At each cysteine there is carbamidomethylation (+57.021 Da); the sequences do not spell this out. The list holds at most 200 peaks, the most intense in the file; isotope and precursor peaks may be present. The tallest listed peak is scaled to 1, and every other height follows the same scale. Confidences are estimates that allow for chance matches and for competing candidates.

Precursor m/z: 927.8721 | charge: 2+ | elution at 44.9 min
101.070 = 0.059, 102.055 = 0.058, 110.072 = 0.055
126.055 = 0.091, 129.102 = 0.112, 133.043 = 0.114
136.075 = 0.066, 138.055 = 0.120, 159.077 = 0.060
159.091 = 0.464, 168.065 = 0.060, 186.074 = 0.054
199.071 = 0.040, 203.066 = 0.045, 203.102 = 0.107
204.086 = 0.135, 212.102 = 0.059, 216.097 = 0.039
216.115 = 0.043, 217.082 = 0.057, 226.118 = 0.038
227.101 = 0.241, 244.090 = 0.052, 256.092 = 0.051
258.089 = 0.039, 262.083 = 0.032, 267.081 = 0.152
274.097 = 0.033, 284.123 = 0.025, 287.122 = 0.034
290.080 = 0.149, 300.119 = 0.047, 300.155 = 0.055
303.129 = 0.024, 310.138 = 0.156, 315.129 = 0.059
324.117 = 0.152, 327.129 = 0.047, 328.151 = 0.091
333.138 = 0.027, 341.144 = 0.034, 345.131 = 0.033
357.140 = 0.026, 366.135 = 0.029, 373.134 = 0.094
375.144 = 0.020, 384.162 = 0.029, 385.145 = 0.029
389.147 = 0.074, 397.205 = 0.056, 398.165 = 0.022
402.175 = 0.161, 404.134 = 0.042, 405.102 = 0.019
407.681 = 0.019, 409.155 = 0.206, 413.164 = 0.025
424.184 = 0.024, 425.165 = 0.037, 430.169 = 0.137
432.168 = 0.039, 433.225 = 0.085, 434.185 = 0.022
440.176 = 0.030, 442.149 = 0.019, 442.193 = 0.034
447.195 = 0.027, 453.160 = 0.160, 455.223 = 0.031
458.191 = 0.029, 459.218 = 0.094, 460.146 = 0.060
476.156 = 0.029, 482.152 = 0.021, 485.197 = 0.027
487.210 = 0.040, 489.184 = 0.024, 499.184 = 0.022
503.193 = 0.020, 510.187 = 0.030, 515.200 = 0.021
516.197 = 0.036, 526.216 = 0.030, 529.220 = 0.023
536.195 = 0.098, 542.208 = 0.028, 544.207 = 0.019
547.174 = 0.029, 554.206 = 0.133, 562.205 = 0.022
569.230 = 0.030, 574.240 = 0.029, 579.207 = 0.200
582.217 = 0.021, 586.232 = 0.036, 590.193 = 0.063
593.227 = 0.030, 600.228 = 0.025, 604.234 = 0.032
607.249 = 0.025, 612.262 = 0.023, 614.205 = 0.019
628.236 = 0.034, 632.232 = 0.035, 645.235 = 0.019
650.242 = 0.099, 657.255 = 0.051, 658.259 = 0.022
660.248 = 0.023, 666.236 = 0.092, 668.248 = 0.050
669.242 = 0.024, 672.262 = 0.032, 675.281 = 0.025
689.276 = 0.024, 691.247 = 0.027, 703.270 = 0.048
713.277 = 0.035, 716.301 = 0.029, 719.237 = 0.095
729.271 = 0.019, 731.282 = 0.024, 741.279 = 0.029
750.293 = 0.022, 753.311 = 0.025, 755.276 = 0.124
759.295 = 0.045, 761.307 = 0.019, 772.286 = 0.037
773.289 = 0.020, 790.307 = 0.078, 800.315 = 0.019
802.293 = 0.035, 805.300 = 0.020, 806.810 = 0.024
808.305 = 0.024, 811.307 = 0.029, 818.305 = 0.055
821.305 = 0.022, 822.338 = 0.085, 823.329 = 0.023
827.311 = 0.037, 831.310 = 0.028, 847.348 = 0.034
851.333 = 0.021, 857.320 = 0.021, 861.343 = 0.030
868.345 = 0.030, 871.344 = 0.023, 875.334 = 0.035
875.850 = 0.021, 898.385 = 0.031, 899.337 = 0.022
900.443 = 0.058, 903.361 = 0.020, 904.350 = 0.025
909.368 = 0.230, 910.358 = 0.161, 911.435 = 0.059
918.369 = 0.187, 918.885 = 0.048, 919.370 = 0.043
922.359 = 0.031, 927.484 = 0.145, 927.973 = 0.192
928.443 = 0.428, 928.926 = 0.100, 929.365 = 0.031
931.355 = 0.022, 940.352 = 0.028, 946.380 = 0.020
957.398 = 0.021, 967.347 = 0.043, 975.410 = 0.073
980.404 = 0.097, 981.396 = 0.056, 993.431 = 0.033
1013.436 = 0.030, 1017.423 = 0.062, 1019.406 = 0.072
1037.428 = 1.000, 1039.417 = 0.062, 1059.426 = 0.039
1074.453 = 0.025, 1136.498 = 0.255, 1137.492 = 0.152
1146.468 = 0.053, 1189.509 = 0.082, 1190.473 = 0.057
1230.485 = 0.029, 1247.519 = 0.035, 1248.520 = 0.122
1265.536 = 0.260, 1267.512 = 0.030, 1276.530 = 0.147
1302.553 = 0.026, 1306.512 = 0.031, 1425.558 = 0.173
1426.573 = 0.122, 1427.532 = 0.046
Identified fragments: 482.152 is y4 | 579.207 is y5 | 666.236 is y6 | 822.338 is y7 | 909.368 is y8 | 980.404 is y9 | 1037.428 is y10 | 1136.498 is y11 | 1265.536 is y12 | 1425.558 is y13 | 713.277 is y13^2 | 244.090 is b3 | 430.169 is b4 | 590.193 is b5 | 719.237 is b6 | 818.305 is b7 | 875.334 is b8 | 946.380 is b9 | 1189.509 is b11 | 1276.530 is b12 | 868.345 is b16^2 | 102.055 is y1-H2O | 217.082 is y2-H2O | 805.300 is y7-NH3 | 1019.406 is y10-H2O | 1247.519 is y12-H2O | 1248.520 is y12-NH3 | 861.343 is y16-H2O^2 | 857.320 is b8-H2O | 159.077 is a2 | 216.097 is a3 | 402.175 is a4 | 562.205 is a5 | 691.247 is a6 | 918.369 is a9 | 918.885 is precursor-H2O^2 | 203.066 is internal-SD | 258.089 is internal-PC | 262.083 is internal-CE-CO | 290.080 is internal-CE | 389.147 is internal-CEV | 404.134 is internal-GWC | 460.146 is internal-PCSD | 476.156 is internal-WCE | 133.043 is imm(C(cam)) | 159.091 is imm(W) | 919.370 is a9+i | 1137.492 is y11+i
Peptide call: DAGWCEVGASRSPCSDT (0.99)
Modifications: only the fixed ones
Molecular formula: C73H111N23O30S2
Calculated monoisotopic mass: 1853.7309 Da
Error: -0.7 ppm
Matched intensity: 41%
Cleavages seen: 12 of 16
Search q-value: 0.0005
Species: Mus musculus
Residues the ladder does not order: D1-G3, C14-D16

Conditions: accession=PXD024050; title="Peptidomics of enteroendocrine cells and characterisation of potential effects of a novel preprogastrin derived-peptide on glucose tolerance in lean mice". The origin of the sample is Mus musculus. Take into account that no protease digestion was applied to these peptides. Mass spectrometer: Q Exactive.